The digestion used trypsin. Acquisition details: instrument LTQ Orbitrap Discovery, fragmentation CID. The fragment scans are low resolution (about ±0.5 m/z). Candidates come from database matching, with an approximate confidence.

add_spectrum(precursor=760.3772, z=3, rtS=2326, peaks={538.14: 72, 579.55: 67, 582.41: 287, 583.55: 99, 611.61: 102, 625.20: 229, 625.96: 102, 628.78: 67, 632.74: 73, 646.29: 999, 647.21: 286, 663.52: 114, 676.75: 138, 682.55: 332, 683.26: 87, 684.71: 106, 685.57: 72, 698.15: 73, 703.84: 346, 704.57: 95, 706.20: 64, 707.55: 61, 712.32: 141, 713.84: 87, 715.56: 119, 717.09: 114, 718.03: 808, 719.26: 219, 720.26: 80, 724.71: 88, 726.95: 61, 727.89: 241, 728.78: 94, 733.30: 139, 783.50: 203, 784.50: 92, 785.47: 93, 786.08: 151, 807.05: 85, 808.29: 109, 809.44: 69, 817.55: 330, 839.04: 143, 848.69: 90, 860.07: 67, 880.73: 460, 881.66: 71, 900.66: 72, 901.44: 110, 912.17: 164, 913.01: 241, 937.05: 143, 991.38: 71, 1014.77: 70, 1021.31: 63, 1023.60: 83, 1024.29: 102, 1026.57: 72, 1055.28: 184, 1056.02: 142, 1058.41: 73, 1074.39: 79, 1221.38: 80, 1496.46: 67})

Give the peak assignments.
ion	m/z
y5	646.29
y6 +H	783.50
y8 +YQ	1074.39
y9 +F	1221.38
y9²⁺	611.61
y11²⁺ +KV	724.71
y13²⁺ +NN	839.04
y16²⁺ +DIM[Oxidation]	1026.57
y17²⁺ +G	1055.28
y17³⁺	703.84
b10	1058.41
b14²⁺	817.55
b12²⁺ or y16³⁺	684.71
y5 M+1	647.21
y6 M+1	784.50

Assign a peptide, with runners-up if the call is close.
GLGDIM[Oxidation]NNKVFYQHPNLM[Oxidation]R
Assignment confidence: 0.99